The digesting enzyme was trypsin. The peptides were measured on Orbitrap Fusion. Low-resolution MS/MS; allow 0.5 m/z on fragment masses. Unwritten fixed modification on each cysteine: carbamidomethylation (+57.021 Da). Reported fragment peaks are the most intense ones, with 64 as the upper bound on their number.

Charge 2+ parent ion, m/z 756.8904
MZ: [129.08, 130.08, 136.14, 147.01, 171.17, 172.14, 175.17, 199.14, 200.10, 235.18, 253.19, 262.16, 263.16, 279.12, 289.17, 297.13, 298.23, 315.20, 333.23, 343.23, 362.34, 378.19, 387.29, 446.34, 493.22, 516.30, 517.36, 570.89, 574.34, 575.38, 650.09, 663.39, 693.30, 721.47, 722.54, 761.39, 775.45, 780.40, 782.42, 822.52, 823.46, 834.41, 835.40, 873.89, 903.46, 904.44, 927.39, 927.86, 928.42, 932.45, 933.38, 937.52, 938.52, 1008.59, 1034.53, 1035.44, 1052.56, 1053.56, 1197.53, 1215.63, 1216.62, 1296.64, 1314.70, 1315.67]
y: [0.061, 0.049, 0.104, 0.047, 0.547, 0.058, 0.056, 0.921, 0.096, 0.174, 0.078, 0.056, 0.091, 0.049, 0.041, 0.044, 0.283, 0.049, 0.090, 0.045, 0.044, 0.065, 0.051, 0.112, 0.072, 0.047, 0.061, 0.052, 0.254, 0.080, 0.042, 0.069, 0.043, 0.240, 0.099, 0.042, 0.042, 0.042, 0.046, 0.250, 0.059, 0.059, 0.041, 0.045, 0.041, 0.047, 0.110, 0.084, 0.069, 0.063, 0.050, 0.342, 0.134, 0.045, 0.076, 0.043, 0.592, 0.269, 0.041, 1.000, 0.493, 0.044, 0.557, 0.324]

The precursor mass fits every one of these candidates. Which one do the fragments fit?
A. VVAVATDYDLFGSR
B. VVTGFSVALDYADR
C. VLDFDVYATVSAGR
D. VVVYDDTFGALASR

D

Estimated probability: 99%
Peak labels: 175.17 [y1], 262.16 [y2], 333.23 [y3], 446.34 [y4], 517.36 [y5], 574.34 [y6], 721.47 [y7], 822.52 [y8], 937.52 [y9], 1052.56 [y10], 1215.63 [y11], 1314.70 [y12], 199.14 [b2], 298.23 [b3], 315.20 [y3-H2O], 1034.53 [y10-H2O], 1197.53 [y11-H2O], 1296.64 [y12-H2O], 775.45 [b7-NH3], 171.17 [a2], 663.39 [a6], 136.14 [imm. Y], 575.38 [y6 iso1], 722.54 [y7 iso1], 823.46 [y8 iso1], 938.52 [y9 iso1], 1053.56 [y10 iso1], 1216.62 [y11 iso1], 1315.67 [y12 iso1]